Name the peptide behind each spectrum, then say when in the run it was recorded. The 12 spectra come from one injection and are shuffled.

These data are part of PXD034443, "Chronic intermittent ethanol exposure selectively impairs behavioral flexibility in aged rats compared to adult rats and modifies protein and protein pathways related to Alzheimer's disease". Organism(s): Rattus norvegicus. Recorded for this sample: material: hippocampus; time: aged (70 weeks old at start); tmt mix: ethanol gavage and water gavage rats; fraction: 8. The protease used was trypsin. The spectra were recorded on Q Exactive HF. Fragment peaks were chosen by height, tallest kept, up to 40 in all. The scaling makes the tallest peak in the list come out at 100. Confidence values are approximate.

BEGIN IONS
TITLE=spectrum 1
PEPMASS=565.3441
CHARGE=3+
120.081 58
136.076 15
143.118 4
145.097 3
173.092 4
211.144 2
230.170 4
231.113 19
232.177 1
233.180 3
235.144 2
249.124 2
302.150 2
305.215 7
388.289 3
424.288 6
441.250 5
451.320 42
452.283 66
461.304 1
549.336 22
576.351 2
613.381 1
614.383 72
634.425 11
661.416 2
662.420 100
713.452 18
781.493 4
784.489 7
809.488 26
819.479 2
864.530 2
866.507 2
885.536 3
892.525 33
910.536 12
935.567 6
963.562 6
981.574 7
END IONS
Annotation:
mz,ion
120.081,Imm-F
136.076,Imm-Y
145.097,internal TA-28
173.092,internal TA
211.144,internal PL
231.113,internal FT-18
249.124,internal FT
305.215,intact tag
424.288,a1
451.320,y1
452.283,b1
549.336,b2
614.383,y2
634.425,a3
662.420,b3
713.452,y3
781.493,a4
784.489,y4
809.488,b4
885.536,y5
892.525,b5-18
910.536,b5
963.562,b6-18
981.574,b6
Best match: [TMTpro]-FPLFTAVYK[TMTpro]
Conf.: very strong, 99%
RT (min): 92.8

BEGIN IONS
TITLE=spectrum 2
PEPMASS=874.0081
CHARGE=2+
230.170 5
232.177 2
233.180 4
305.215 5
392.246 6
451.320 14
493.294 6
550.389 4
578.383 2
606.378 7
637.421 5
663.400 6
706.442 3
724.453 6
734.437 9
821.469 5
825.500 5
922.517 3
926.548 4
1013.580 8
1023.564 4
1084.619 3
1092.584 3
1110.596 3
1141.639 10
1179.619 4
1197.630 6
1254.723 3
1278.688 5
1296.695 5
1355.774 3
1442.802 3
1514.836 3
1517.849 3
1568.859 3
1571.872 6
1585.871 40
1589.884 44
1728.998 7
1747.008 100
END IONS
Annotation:
mz,ion
305.215,intact tag
392.246,b1
451.320,y1
493.294,b2
550.389,y2
578.383,a3
606.378,b3
637.421,y3
663.400,b4
706.442,y4-18
724.453,y4
734.437,b5
821.469,b6
825.500,y5
922.517,b7
926.548,y6
1013.580,y7
1023.564,b8
1084.619,y8
1092.584,b9-18
1110.596,b9
1141.639,y9
1179.619,b10-18
1197.630,b10
1254.723,y10
1278.688,b11-18
1296.695,b11
1355.774,y11
1747.008,precursor
Best match: [TMTpro]-STLGASTTSSVK[TMTpro]
Conf.: very strong, 99%
RT (min): 42.8

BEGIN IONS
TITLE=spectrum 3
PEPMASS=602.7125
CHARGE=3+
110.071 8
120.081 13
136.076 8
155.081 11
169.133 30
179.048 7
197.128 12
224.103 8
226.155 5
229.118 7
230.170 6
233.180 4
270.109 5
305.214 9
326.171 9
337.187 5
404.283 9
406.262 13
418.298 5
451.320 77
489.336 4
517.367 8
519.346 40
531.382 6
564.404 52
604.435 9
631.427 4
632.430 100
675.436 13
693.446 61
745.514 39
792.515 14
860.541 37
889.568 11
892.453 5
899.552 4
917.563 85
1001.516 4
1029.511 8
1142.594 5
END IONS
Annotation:
mz,ion
155.081,internal GP
169.133,internal PV-28
197.128,internal PV
229.118,internal ID
270.109,internal DGP
305.214,intact tag
326.171,internal PVE
406.262,b1
451.320,y1
519.346,b2
564.404,y2
604.435,a3
632.430,b3
675.436,y3-18
693.446,y3
745.514,b4
792.515,y4
860.541,b5
889.568,y5
899.552,b6-18
917.563,b6
Best match: [TMTpro]-TLLIDGPVELK[TMTpro]
Conf.: very strong, 99%
RT (min): 86.7

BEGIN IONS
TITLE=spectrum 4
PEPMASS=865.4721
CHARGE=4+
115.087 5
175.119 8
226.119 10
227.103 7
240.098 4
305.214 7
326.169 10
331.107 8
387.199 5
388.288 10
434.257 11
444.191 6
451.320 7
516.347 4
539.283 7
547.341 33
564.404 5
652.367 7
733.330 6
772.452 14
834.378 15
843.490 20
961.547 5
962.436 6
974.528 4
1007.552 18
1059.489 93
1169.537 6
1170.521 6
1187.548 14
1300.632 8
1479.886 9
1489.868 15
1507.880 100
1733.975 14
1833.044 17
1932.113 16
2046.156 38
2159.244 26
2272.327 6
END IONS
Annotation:
mz,ion
175.119,y1
226.119,internal PQ
227.103,internal PE
305.214,intact tag
326.169,internal PEV
387.199,y3
434.257,b1
444.191,internal TMNP
539.283,internal PEVVN
547.341,b2
652.367,internal PEVVNI
733.330,y6
772.452,b4
834.378,y7
843.490,b5
961.547,internal PQAMTK[TMTpro]
962.436,y8
974.528,b6
1059.489,y9
1169.537,y10-18
1170.521,y10-17
1187.548,y10
1300.632,y11
1479.886,a8
1489.868,b8-18
1507.880,b8
1733.975,b10
1833.044,b11
1932.113,b12
2046.156,b13
2159.244,b14
2272.327,b15
Best match: [TMTpro]-EIPQAMTK[TMTpro]PEVVNILQPQTTMNPDR
Conf.: very strong, 99%
RT (min): 82.4

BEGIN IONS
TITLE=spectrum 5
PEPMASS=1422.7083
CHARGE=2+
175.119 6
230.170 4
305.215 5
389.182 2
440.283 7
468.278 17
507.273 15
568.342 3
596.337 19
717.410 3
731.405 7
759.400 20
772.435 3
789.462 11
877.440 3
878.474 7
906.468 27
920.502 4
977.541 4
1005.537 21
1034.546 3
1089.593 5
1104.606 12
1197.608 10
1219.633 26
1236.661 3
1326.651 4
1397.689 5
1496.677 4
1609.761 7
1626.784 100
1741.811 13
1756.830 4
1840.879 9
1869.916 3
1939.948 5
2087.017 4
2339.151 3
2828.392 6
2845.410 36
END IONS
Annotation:
mz,ion
175.119,y1
305.215,intact tag
389.182,internal PQY
440.283,a1
468.278,b1
568.342,a2
596.337,b2
731.405,a3
759.400,b3
772.435,y6-17
789.462,y6
878.474,a4
906.468,b4
920.502,y7
977.541,a5
1005.537,b5
1034.546,y8
1104.606,b6
1197.608,y9
1219.633,b7
1326.651,y10
1397.689,y11
Best match: [TMTpro]-YQYFVVDPMAEYNMPQYILR
Conf.: very strong, 99%
RT (min): 100.4

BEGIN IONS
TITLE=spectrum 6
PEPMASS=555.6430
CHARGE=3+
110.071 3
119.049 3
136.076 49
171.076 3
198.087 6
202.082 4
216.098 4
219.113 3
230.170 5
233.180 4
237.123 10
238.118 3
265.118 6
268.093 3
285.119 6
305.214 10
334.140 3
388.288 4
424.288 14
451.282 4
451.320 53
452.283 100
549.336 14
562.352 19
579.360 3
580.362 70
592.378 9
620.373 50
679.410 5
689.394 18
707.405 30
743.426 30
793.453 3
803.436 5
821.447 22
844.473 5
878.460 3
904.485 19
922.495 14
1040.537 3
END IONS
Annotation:
mz,ion
136.076,Imm-Y
198.087,internal NT-18
202.082,internal SN
216.098,internal NT
237.123,internal TY-28
265.118,internal TY
305.214,intact tag
424.288,a1
451.320,y1
452.283,b1
549.336,b2
562.352,y2-18
580.362,y2
592.378,a3
620.373,b3
679.410,a4
689.394,b4-18
707.405,b4
743.426,y3
793.453,a5
803.436,b5-18
821.447,b5
844.473,y4
904.485,b6-18
922.495,b6
Best match: [TMTpro]-FPASNTYEK[TMTpro]
Conf.: very strong, 99%
RT (min): 52.9

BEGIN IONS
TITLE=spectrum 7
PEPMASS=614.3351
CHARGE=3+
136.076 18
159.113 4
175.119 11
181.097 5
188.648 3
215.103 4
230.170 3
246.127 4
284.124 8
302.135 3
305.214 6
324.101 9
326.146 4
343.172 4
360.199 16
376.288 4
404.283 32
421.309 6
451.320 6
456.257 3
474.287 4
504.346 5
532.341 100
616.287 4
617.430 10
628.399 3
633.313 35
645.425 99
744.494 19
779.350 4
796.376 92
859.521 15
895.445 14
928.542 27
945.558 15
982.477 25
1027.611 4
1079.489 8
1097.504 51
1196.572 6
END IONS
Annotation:
mz,ion
136.076,Imm-Y
175.119,y1
215.103,internal VD
284.124,internal VDS-18
302.135,internal VDS
305.214,intact tag
324.101,internal YC[Carbamidomethyl]
343.172,y3-17
360.199,y3
376.288,a1
404.283,b1
456.257,y4-17
504.346,a2
532.341,b2
616.287,y5-17
617.430,a3
628.399,b3-17
633.313,y5
645.425,b3
744.494,b4
779.350,y6-17
796.376,y6
859.521,b5
895.445,y7
928.542,b6-18
982.477,y8
1027.611,b7-18
1079.489,y9-18
1097.504,y9
1196.572,y10
Best match: [TMTpro]-VQLVDSVYC[Carbamidomethyl]IGQR
Conf.: very strong, 99%
RT (min): 77.2

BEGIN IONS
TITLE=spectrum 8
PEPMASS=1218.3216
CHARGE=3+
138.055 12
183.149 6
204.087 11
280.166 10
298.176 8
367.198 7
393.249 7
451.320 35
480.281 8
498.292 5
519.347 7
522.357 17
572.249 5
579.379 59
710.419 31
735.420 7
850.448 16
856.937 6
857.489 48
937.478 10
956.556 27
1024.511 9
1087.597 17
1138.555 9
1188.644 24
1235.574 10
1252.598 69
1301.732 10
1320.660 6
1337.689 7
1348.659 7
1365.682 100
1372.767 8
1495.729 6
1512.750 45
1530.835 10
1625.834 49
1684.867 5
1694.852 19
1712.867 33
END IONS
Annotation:
mz,ion
280.166,internal LSP-18
298.176,internal LSP
451.320,y1
498.292,internal PISIS
519.347,b2
522.357,y2
579.379,y3
710.419,y4
735.420,b4
850.448,b5
857.489,y5
937.478,b6
956.556,y6
1024.511,b7
1087.597,y7
1138.555,b8
1188.644,y8
1235.574,b9-17
1252.598,b9
1301.732,y9
1337.689,a10
1348.659,b10-17
1365.682,b10
1372.767,y10
1495.729,b11-17
1512.750,b11
1530.835,y12
1625.834,b12
1684.867,a13
1694.852,b13-18
1712.867,b13
Best match: [TMTpro]-TLSEDSSNNIFLSPISISAALTMVFMGAK[TMTpro]
Conf.: very strong, 99%
RT (min): 108.2

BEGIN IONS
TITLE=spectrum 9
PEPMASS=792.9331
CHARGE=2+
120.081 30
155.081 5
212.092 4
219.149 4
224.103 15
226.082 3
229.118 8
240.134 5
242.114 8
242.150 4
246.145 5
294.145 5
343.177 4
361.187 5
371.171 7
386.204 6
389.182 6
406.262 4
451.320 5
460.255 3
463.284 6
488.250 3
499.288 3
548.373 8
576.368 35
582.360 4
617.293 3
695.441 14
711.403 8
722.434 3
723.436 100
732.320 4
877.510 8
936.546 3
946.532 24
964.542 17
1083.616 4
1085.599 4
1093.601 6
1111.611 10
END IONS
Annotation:
mz,ion
120.081,Imm-F
155.081,internal PG
224.103,internal PGS-18
229.118,y2-17
242.114,internal PGS
246.145,y2
389.182,internal FPGS
406.262,b1
463.284,b2
488.250,internal PGSFV
548.373,a3
576.368,b3
617.293,internal PGSFVE
695.441,a4
723.436,b4
877.510,b6
936.546,a7
946.532,b7-18
964.542,b7
1083.616,a8
1093.601,b8-18
1111.611,b8
Best match: [TMTpro]-TGLFPGSFVENI
Conf.: very strong, 99%
RT (min): 102.8

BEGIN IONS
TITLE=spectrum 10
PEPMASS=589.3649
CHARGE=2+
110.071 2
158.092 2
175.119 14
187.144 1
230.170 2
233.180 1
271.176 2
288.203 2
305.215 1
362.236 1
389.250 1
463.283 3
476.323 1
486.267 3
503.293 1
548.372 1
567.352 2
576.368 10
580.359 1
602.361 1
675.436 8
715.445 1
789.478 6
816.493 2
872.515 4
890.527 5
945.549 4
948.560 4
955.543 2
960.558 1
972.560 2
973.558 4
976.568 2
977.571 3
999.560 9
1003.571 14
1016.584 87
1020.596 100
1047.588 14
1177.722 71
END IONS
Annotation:
mz,ion
158.092,y1-17
175.119,y1
271.176,y2-17
288.203,y2
305.215,intact tag
362.236,b1
389.250,y3
463.283,b2
486.267,y4-17
503.293,y4
548.372,a3
576.368,b3
580.359,precursor-18(2+)
602.361,y5
675.436,b4
715.445,y6
789.478,b5
816.493,y7
872.515,b6-18
890.527,b6
1177.722,precursor
Best match: [TMTpro]-GTLVNTLR
Conf.: very strong, 99%
RT (min): 48.2

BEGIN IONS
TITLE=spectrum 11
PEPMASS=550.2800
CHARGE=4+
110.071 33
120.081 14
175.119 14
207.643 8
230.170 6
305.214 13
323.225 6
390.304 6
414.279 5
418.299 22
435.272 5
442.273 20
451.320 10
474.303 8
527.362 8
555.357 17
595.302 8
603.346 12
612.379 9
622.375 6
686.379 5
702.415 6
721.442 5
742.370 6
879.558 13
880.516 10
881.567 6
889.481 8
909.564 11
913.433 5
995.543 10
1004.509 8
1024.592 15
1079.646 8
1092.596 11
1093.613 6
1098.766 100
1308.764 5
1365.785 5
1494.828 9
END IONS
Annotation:
mz,ion
120.081,Imm-F
175.119,y1
305.214,intact tag
435.272,y3
595.302,y4
742.370,y5
881.567,a3
909.564,b3
913.433,y7
1024.592,b4
Best match: [TMTpro]-GDK[TMTpro]DC[Carbamidomethyl]TGNFC[Carbamidomethyl]LFR
Conf.: very strong, 99%
RT (min): 59.5

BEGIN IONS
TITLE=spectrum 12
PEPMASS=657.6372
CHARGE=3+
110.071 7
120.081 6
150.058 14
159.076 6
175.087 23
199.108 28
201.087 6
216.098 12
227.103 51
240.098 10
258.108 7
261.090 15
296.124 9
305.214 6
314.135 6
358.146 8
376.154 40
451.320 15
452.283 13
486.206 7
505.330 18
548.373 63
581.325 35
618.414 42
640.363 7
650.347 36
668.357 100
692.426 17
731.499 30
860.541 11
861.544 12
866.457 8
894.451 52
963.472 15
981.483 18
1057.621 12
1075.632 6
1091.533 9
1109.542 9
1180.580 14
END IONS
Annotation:
mz,ion
120.081,Imm-F
150.058,y1
159.076,internal AS
199.108,internal PE-28
201.087,internal AE
216.098,internal SQ
227.103,internal PE
240.098,internal EQ-18
258.108,internal EQ
261.090,y2-18
296.124,internal ESP-18
305.214,intact tag
314.135,internal ESP
358.146,y3-18
376.154,y3
452.283,b1
486.206,y4-18
581.325,b2
640.363,a3
650.347,b3-18
668.357,b3
866.457,a5
894.451,b5
963.472,b6-18
981.483,b6
1091.533,b7-18
1109.542,b7
1180.580,b8
Best match: [TMTpro]-FESPESQASAEQPEM
Conf.: very strong, 99%
RT (min): 67.1